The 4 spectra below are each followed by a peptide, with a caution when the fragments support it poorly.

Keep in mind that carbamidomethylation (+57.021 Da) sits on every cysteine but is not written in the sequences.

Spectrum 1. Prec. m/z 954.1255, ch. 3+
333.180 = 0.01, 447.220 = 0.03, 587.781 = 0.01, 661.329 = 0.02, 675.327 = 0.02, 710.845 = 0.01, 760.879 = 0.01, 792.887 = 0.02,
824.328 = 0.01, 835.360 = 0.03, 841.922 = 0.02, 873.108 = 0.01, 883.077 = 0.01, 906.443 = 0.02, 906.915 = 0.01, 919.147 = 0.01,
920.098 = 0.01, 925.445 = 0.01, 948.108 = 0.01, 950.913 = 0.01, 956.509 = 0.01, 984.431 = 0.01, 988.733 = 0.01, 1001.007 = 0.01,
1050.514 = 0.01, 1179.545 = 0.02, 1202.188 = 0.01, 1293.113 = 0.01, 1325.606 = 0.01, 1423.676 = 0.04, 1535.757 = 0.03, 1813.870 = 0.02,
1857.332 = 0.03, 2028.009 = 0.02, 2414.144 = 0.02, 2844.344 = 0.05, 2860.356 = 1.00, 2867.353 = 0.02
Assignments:
ion	m/z
p	2860.356
y7	835.360
b14	1535.757
y4	447.220
b20	2414.144
b15²⁺	841.922
b16²⁺	906.443
y6	675.327
b12²⁺	661.329
p-H2O³⁺	948.108
y10	1325.606
y11-H2O²⁺	710.845
b11²⁺	587.781
y3	333.180
b22²⁺	1293.113
Peptide call: YVRPGGGFEPNFTLFEK[+86.0368]CEVNGEK
Certainty: possible
Neutral mass: 2859.355 Da

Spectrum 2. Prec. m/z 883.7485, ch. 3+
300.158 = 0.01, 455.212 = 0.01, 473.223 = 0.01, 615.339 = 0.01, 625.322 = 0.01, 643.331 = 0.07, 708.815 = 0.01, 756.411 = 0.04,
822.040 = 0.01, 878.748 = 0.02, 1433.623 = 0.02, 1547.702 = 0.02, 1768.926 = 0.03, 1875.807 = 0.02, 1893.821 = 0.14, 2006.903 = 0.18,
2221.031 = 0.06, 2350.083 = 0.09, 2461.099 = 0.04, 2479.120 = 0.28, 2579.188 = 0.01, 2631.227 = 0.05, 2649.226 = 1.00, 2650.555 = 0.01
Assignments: no ion series assigned
Peptide call: not identified
Neutral mass: 2648.224 Da

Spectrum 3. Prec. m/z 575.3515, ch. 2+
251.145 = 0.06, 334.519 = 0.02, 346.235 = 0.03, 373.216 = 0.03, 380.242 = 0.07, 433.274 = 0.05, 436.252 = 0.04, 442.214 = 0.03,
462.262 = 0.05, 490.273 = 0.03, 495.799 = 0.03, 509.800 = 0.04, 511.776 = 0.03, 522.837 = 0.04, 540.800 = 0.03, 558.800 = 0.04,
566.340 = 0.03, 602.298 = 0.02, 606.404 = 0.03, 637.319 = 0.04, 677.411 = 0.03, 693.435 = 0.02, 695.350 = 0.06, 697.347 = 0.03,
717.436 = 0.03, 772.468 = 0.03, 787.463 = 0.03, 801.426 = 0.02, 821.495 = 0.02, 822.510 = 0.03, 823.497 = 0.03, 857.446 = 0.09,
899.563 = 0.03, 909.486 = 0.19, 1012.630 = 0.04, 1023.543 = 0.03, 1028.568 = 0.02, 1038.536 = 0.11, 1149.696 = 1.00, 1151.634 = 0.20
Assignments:
ion	m/z
p	1149.696
y3	433.274
y8	1012.630
b8²⁺	509.800
b6	717.436
p-H2O²⁺	566.340
y2	346.235
y7	899.563
Peptide call: HLKPLQSK[+86.0368]L
Certainty: possible
Neutral mass: 1148.688 Da

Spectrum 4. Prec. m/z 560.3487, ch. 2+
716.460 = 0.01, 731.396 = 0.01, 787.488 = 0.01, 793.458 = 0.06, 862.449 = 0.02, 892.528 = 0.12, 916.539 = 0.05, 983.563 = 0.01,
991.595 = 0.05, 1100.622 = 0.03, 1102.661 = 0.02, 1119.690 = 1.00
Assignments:
ion	m/z
p	1119.690
y7	892.528
y6	793.458
y8	991.595
Peptide call: KVVGK[+86.0368]FSIR
Certainty: unlikely
Neutral mass: 1118.683 Da

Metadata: The sample was obtained from Mus musculus. Proteolysis: trypsin. Data acquired on timsTOF Pro. Fragment peaks have been charge-reduced to 1+ wherever their charge could be determined.